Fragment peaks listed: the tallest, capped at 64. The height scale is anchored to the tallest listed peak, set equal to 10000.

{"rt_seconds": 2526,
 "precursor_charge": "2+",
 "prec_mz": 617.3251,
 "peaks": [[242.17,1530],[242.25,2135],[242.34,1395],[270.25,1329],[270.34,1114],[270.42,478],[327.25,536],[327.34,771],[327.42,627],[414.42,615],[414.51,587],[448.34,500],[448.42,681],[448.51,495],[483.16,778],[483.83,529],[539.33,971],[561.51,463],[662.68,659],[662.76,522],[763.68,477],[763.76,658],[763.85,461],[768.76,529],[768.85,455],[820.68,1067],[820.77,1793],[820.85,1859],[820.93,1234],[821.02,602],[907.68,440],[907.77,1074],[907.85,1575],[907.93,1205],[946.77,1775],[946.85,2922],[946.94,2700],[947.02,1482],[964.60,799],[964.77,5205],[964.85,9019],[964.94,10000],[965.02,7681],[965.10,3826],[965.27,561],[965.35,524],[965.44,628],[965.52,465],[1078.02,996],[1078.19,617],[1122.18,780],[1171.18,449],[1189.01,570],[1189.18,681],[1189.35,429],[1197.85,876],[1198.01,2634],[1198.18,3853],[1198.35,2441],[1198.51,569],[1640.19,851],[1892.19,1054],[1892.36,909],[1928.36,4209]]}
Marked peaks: 448.42 (y4), 561.51 (y5), 662.68 (y6), 763.76 (y7), 820.85 (y8), 907.85 (y9), 964.94 (y10), 483.16 (y10^2+), 1078.02 (y11), 270.25 (b2), 327.34 (b3), 414.42 (b4), 946.85 (y10-18), 768.76 (b8-18), 242.34 (a2)
Candidate: [+57.0215]-VIGSGTTLDSAR
Assignment confidence: speculative, 35%
Not ruled out: none found
Measured neutral mass: 1232.636 Da

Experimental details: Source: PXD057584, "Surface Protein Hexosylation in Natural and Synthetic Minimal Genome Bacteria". Species listed for the study: Mycoplasmoides genitalium G37 and Mycoplasma mycoides subsp. capri str. GM12. The sample: strain: JCVI-Syn3A; material: membrane-enriched cell fraction; genotype: synthetic minimal genome; medium: SP4 medium with 3 mg/mL maltose; time: stationary phase; extract: trypsin/Lys-C digest, C18 cleanup. Proteins were cut into peptides with trypsin. Measurements were performed with LTQ Orbitrap Velos Pro as the instrument. Expect fragment mass errors of up to 0.5 m/z.